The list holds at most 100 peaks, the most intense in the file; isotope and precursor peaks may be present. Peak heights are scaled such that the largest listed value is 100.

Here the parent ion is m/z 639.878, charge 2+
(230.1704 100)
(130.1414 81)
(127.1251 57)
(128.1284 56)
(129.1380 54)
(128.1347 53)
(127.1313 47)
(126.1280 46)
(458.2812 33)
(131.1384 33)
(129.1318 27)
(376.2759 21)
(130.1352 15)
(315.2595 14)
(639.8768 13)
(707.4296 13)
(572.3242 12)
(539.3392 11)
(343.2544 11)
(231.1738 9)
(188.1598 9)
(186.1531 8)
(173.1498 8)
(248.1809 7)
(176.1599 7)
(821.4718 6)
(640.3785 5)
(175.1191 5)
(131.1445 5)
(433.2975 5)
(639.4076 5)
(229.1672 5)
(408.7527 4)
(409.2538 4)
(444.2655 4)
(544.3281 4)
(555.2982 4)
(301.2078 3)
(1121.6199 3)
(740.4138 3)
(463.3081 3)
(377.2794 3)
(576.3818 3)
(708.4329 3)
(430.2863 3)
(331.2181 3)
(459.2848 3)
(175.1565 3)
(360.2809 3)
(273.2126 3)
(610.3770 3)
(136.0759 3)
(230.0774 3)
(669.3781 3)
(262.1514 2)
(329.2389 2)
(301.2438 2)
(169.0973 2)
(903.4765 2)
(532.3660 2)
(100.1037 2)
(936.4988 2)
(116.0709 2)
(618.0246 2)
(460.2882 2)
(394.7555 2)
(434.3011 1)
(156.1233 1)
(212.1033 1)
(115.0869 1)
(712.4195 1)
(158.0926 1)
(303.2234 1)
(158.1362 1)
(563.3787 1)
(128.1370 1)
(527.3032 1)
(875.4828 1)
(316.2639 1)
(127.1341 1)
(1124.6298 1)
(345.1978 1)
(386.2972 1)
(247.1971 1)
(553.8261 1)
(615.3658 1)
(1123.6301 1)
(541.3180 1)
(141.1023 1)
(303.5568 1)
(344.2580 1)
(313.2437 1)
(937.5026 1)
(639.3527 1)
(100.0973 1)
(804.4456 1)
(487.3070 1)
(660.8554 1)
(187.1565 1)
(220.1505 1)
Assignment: [TMT6plex]-IDNPAYK[TMT6plex]
Match confidence: almost certain
Modified residues: a TMT 6/10/11-plex tag on the N-terminus and a TMT 6/10/11-plex tag on K7; Calculated mass: 1277.7385 Da; Intensity explained: 84%; Bonds covered: 6 of 6; Stretches of unproven order: none
Fragment assignments:
230.17 → whole tag
130.14 → reporter ion
127.13 → reporter ion
128.13 → reporter ion
129.14 → reporter ion
128.13 → reporter ion
127.13 → reporter ion
126.13 → reporter ion
458.28 → b_2
131.14 → reporter ion
129.13 → reporter ion
376.28 → y_1
130.14 → reporter ion
315.26 → a_1
639.88 → prec(2+)
707.43 → y_4
572.32 → b_3
539.34 → y_2
343.25 → b_1
231.17 → whole tag 13C
821.47 → y_5
640.38 → prec(2+) 13C
131.14 → reporter ion
544.33 → a_3
555.30 → b_3-17
740.41 → b_5
377.28 → y_1 13C
708.43 → y_4 13C
430.29 → a_2
459.28 → b_2 13C
610.38 → y_3
136.08 → imm. Y
669.38 → b_4
903.48 → b_6
936.50 → y_6
460.29 → b_2 13C2
712.42 → a_5
128.14 → reporter ion
875.48 → a_6
316.26 → a_1 13C
127.13 → reporter ion
344.26 → b_1 13C
937.50 → y_6 13C
804.45 → y_5-17

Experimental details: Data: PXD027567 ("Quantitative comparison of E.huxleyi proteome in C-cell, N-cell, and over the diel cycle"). Sample organism: Emiliania huxleyi. The enzyme used for digestion was trypsin. Fragmentation was carried out by HCD, with Q Exactive HF as the instrument.